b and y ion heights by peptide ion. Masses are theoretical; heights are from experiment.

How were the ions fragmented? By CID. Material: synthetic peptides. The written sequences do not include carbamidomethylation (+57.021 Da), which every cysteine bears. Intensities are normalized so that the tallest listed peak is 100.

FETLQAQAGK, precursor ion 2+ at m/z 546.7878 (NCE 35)
204.134=7 <y2>,
275.171=12 <y3>,
277.118=37 <b2>,
378.166=13 <b3>,
403.230=11 <y4>,
408.732=6 <y8^2>,
473.254=13 <y9^2>,
474.267=32 <y5>,
491.250=6 <b4>,
602.326=38 <y6>,
619.309=10 <b5>,
690.346=6 <b6>,
715.410=23 <y7>,
816.457=100 <y8>,
818.404=10 <b7>,
889.441=7 <b8>,
945.500=3 <y9>,
946.463=4 <b9>

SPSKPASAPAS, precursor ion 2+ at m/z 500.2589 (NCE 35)
185.092=6 <b2>,
272.124=2 <b3>,
274.140=62 <y3>,
345.177=10 <y4>,
400.219=12 <b4>,
408.217=3 <y9^2>,
412.219=20 <b9^2>,
432.209=2 <y5>,
447.738=69 <b10^2>,
456.743=12 <y10^2>,
568.309=8 <b6>,
600.299=18 <y7>,
655.341=12 <b7>,
726.378=100 <b8>,
728.394=4 <y8>,
815.426=10 <y9>,
894.468=3 <b10>

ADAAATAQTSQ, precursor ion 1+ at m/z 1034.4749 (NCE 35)
400.183=4 <b5>,
463.215=16 <y4>,
501.230=11 <b6>,
534.252=17 <y5>,
572.267=26 <b7>,
635.299=32 <y6>,
700.326=46 <b8>,
706.337=18 <y7>,
777.374=17 <y8>,
801.374=100 <b9>,
848.411=14 <y9>,
888.406=56 <b10>

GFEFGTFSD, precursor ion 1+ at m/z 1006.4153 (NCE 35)
334.140=2 <b3>,
368.145=2 <y3>,
469.193=4 <y4>,
481.208=6 <b4>,
526.214=9 <y5>,
538.230=4 <b5>,
639.277=30 <b6>,
673.283=58 <y6>,
786.346=100 <b7>,
802.325=26 <y7>,
873.378=47 <b8>,
949.394=6 <y8>

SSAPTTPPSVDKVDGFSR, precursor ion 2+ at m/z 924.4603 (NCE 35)
466.241=25 <y4>,
545.257=3 <b6>,
581.268=3 <y5>,
603.809=3 <y11^2>,
652.336=37 <y12^2>,
680.336=4 <y6>,
702.859=9 <y13^2>,
793.888=3 <b16^2>,
801.910=56 <y15^2>,
808.431=14 <y7>,
837.404=11 <b17^2>,
880.944=2 <y17^2>,
1022.527=2 <y9>,
1040.490=2 <b11>,
1109.559=4 <y10>,
1206.611=11 <y11>,
1267.653=2 <b13>,
1303.664=100 <y12>,
1382.680=14 <b14>,
1404.712=4 <y13>,
1505.759=2 <y14>,
1602.812=2 <y15>

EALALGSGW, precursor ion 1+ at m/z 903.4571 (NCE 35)
314.171=2 <b3>,
349.151=1 <y3>,
385.208=7 <b4>,
406.172=10 <y4>,
498.292=30 <b5>,
519.256=36 <y5>,
555.314=15 <b6>,
590.293=27 <y6>,
642.346=21 <b7>,
699.367=100 <b8>,
703.377=20 <y7>,
774.414=3 <y8>

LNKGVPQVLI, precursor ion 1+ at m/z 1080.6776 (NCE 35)
512.319=19 <b5>,
569.366=100 <y5>,
609.372=15 <b6>,
668.434=4 <y6>,
725.456=3 <y7>,
737.430=10 <b7>,
836.499=49 <b8>,
853.551=21 <y8>,
949.583=60 <b9>,
967.594=6 <y9>

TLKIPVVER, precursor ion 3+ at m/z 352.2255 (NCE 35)
175.119=5 <y1>,
202.119=10 <y3^2>,
215.139=10 <b2>,
277.189=34 <b5^2>,
300.179=12 <y5^2>,
304.162=27 <y2>,
326.723=31 <b6^2>,
343.234=15 <b3>,
376.257=6 <b7^2>,
403.230=100 <y3>,
420.769=58 <y7^2>,
440.779=3 <b8^2>,
456.318=8 <b4>,
477.311=9 <y8^2>,
502.298=6 <y4>,
553.371=16 <b5>,
599.351=3 <y5>,
652.439=10 <b6>

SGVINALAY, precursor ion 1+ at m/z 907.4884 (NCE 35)
471.256=3 <b5>,
542.293=20 <b6>,
551.282=5 <y5>,
655.377=48 <b7>,
664.366=6 <y6>,
726.414=100 <b8>

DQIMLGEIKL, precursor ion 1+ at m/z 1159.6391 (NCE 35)
357.177=11 <b3>,
373.281=7 <y3>,
488.217=15 <b4>,
502.324=3 <y4>,
559.345=23 <y5>,
601.301=25 <b5>,
658.323=14 <b6>,
672.429=31 <y6>,
787.365=100 <b7>,
803.470=29 <y7>,
900.450=72 <b8>,
916.554=15 <y8>,
1028.544=21 <b9>,
1044.612=65 <y9>

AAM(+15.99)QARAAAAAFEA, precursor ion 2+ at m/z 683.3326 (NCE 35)
219.098=3 <y2>,
366.166=13 <y3>,
394.198=1 <b8^2>,
429.716=2 <b9^2>,
437.203=11 <y4>,
439.230=2 <y9^2>,
465.235=15 <b10^2>,
474.749=1 <y10^2>,
489.213=1 <b5>,
500.753=20 <b11^2>,
508.240=10 <y5>,
538.778=10 <y11^2>,
574.287=32 <b12^2>,
579.277=8 <y6>,
612.296=10 <y12^2>,
638.809=100 <b13^2>,
645.314=5 <b6>,
647.814=19 <y13^2>,
716.351=7 <b7>,
721.352=2 <y8>,
787.388=16 <b8>,
858.425=19 <b9>,
877.453=3 <y9>,
929.462=39 <b10>,
948.490=1 <y10>,
1000.499=37 <b11>,
1076.548=4 <y11>,
1147.568=11 <b12>

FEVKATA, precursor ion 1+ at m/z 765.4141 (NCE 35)
277.118=19 <b2>,
376.187=27 <b3>,
390.235=16 <y4>,
489.303=30 <y5>,
504.282=31 <b4>,
575.319=67 <b5>,
676.366=100 <b6>

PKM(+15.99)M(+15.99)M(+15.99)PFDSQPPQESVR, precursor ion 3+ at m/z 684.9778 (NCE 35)
226.155=2 <b2>,
358.190=6 <y6^2>,
361.219=4 <y3>,
373.190=5 <b3>,
406.717=53 <y7^2>,
456.195=6 <b7^2>,
490.262=6 <y4>,
514.262=28 <y9^2>,
520.226=1 <b4>,
557.224=8 <b9^2>,
571.775=3 <y10^2>,
618.321=2 <y5>,
621.254=54 <b10^2>,
667.261=21 <b5>,
669.780=4 <b11^2>,
693.836=1 <y12^2>,
715.373=17 <y6>,
767.354=1 <y13^2>,
782.336=1 <b13^2>,
812.426=100 <y7>,
846.857=2 <b14^2>,
911.382=2 <b7>,
914.389=9 <y15^2>,
940.485=5 <y8>,
1026.409=3 <b8>,
1027.517=14 <y9>,
1113.441=2 <b9>,
1142.544=3 <y10>,
1241.500=17 <b10>

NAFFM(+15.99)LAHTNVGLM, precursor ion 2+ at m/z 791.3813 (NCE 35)
263.142=2 <y2>,
320.164=4 <y3>,
333.156=1 <b3>,
386.195=1 <y7^2>,
419.232=2 <y4>,
478.255=3 <y9^2>,
480.224=1 <b4>,
533.275=1 <y5>,
582.269=10 <b10^2>,
625.307=4 <y11^2>,
627.260=2 <b5>,
631.803=28 <b11^2>,
634.323=3 <y6>,
660.314=66 <b12^2>,
698.841=3 <y12^2>,
716.856=100 <b13^2>,
734.360=2 <y13^2>,
740.344=3 <b6>,
771.382=5 <y7>,
811.381=2 <b7>,
842.419=2 <y8>,
948.440=3 <b8>,
955.503=2 <y9>,
1049.487=2 <b9>,
1102.538=2 <y10>,
1163.530=8 <b10>,
1249.607=2 <y11>,
1262.599=30 <b11>,
1319.620=12 <b12>